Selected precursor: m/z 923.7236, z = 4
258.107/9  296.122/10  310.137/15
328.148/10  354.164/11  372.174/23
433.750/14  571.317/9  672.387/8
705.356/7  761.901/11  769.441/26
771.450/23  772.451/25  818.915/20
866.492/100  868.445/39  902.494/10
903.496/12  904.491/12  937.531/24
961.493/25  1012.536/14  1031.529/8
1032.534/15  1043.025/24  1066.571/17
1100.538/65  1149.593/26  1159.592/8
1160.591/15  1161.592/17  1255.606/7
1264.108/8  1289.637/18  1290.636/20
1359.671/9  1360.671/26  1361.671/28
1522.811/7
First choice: RISVDEALQHPYINVWYDPTEVEAPPPVITDK
Estimated confidence: near certain
PTMs: none; Chemical formula: C169H255N41O52; Theoretical neutral mass: 3690.8570 Da; Share of listed intensity explained: 56%; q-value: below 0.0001; From protein: Stress-activated protein kinase JNK (MAPK8, A0A671YDI0); Residues: 361-392; Protein's organism: Sparus aurata
Identified fragments:
258.107/9(?)  296.122/10(?)  310.137/15(internal-PTE-H2O)
328.148/10(internal-PTE)  354.164/11(?)  372.174/23(?)
433.750/14(y8^2)  571.317/9(b5)  672.387/8(y6)
705.356/7(b12^2)  761.901/11(b13^2)  769.441/26(y7)
771.450/23(?)  772.451/25(?)  818.915/20(b14^2)
866.492/100(y8)  868.445/39(?)  902.494/10(?)
903.496/12(?)  904.491/12(?)  937.531/24(y9)
961.493/25(b16^2)  1012.536/14(b9)  1031.529/8(?)
1032.534/15(?)  1043.025/24(b17^2)  1066.571/17(y10)
1100.538/65(b18^2)  1149.593/26(b10)  1159.592/8(?)
1160.591/15(?)  1161.592/17(?)  1255.606/7(b21-NH3^2)
1264.108/8(b21^2)  1289.637/18(?)  1290.636/20(?)
1359.671/9(?)  1360.671/26(?)  1361.671/28(?)
1522.811/7(?)

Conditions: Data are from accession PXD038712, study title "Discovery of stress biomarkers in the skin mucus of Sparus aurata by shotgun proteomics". Sample organism: Sparus aurata. Recorded for this sample: material: skin mucus; treatment: hypoxia. Proteins were subjected to digestion with trypsin. Instrument | Q Exactive.